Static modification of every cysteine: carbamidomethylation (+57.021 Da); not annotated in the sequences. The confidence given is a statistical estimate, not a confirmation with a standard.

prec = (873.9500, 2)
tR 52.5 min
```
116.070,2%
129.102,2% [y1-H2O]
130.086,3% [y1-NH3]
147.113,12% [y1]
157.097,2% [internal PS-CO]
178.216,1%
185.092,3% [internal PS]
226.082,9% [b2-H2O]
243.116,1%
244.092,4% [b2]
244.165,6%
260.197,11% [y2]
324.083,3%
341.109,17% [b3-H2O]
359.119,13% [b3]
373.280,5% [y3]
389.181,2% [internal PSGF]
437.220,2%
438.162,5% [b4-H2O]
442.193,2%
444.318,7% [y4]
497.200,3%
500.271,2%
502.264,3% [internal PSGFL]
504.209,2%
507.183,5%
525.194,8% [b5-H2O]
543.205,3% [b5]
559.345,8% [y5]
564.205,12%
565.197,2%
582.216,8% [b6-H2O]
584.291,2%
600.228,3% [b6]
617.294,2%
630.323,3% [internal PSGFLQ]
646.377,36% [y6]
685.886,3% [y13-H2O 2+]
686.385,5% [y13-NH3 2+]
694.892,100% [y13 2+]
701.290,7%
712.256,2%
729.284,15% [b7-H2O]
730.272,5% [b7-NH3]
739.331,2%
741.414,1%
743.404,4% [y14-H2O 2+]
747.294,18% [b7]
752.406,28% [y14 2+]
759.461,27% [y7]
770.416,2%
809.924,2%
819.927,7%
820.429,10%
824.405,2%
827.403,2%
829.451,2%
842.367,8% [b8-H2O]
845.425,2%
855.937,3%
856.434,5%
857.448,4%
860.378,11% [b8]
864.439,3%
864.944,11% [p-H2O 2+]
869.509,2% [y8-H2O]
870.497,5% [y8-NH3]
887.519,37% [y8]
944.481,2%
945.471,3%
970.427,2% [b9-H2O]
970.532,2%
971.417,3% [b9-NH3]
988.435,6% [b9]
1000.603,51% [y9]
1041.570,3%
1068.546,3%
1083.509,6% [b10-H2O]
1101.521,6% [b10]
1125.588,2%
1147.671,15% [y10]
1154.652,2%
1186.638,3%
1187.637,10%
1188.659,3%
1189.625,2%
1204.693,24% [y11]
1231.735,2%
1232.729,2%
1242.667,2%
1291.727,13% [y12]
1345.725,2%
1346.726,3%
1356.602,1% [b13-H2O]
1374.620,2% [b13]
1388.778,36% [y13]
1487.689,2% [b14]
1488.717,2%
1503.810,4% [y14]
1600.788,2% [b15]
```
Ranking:
* ENDPSGFLQISDALIK (confidence 99%)
Modifications: none | Formula: C77H123N19O27 | Calculated mass: 1745.8836 Da | Error: +1.1 ppm | Backbone bonds with an ion: 14 of 15 | Precursor neutral mass: 1745.885 Da | Order not fixed by the main ion series: E1-N2

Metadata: Sample conditions: run type: standard. The fragments were produced by HCD. These are synthetic peptides, not a digest.